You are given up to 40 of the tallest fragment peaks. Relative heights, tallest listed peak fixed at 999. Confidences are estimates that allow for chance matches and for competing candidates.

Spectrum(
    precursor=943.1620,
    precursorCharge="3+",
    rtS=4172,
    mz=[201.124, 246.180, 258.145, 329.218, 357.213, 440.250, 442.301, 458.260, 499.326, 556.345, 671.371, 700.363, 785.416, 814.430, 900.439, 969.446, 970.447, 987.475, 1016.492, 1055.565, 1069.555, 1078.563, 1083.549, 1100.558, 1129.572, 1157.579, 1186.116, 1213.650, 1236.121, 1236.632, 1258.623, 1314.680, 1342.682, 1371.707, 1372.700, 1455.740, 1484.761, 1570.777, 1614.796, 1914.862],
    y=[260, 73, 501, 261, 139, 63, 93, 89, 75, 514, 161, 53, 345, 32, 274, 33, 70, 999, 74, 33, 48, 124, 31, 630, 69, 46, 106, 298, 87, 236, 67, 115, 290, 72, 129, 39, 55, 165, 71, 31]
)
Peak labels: 201.124 b2, 246.180 y2, 258.145 b3, 329.218 a4, 357.213 b4, 440.250 b5-H2O, 442.301 y4, 458.260 b5, 499.326 y5, 556.345 y6, 671.371 y7, 785.416 y8, 900.439 y9, 970.447 y10-NH3, 987.475 y10, 1016.492 b12, 1069.555 y22-NH3 2+, 1100.558 y11, 1129.572 b13, 1213.650 y12, 1236.121 y25 2+, 1236.632 y25 2+ isotope, 1342.682 y13, 1372.700 b15, 1570.777 y15
Putative peptide: SLGVTSQGAGASLKDIEILSDNN(deam)GGPVVK - 98%
Modifications: deamidation on N23; Elemental formula: C120H203N33O45; Calculated monoisotopic mass: 2826.4611 Da; Precursor error: +1.1 ppm; Intensity explained: 87%; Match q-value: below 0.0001; Protein's organism: Sordaria macrospora

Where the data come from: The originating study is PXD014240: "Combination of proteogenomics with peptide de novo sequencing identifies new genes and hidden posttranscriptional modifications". Species of origin: Sordaria macrospora. Experimental condition: strain: R19027 (wild type); genotype: wild type; genome: PRJNA391581; material: mycelium; time: 7 days; medium: BMM liquid medium; method: trypsin digestion, pH 8. Peptides were produced with trypsin as the protease.